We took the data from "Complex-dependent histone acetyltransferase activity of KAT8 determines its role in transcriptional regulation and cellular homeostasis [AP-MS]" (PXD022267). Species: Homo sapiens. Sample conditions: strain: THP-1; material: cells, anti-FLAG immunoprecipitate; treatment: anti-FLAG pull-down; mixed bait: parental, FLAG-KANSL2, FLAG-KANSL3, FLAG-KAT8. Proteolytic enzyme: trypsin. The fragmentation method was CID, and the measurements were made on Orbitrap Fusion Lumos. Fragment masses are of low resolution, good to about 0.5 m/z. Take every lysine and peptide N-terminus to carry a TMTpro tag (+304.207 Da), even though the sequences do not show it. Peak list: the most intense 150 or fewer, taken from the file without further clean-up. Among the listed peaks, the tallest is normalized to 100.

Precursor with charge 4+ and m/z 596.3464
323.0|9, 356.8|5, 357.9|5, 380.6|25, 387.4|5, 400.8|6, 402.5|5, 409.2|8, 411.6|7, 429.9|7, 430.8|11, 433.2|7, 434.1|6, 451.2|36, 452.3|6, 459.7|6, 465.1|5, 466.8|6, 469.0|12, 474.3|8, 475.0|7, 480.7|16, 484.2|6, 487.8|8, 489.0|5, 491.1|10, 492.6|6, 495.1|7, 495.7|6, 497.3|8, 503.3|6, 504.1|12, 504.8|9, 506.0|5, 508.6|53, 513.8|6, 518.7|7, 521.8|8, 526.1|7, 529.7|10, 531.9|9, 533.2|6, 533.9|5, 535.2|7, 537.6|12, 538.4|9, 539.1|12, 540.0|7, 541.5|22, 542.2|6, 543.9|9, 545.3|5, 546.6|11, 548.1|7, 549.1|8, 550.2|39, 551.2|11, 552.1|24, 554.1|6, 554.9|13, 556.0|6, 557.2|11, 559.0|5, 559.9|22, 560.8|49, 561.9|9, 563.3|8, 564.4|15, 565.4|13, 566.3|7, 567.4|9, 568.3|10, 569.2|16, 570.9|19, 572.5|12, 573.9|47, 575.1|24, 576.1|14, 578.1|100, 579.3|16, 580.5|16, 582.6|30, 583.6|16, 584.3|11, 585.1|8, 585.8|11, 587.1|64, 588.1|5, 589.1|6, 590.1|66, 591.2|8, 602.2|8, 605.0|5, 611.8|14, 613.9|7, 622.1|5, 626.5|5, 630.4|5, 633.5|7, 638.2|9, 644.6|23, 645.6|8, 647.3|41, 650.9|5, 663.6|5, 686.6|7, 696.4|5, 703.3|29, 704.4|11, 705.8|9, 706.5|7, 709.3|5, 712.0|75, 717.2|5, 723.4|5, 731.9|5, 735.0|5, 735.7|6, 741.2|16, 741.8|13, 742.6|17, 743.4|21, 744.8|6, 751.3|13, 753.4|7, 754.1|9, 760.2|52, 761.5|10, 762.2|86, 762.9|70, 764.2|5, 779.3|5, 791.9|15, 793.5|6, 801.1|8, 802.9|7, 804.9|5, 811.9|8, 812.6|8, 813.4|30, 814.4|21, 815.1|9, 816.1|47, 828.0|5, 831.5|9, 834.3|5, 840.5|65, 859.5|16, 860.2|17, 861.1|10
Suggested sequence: EGVIGVTEEQVHHIVK, firm
PTMs: only the fixed ones; Precursor mass error: +0.0 ppm; Share of listed intensity explained: 31%; Protein's organism: Homo sapiens; Precursor neutral mass: 2381.356 Da; Order taken from the database: E1-G2, E9-H12, H13-I14
Matched peaks:
451.2  y1
550.2  y2
647.3  y8^2
712.0  y9^2
762.2  y10^2
508.6  y10^3
811.9  y11^2
840.5  y12^2
560.8  y12^3
491.1  b2
590.1  b3
703.3  b4
760.2  b5
859.5  b6
791.9  b12^2
452.3  y1 iso1
551.2  y2 iso1
591.2  b3 iso1
704.4  b4 iso1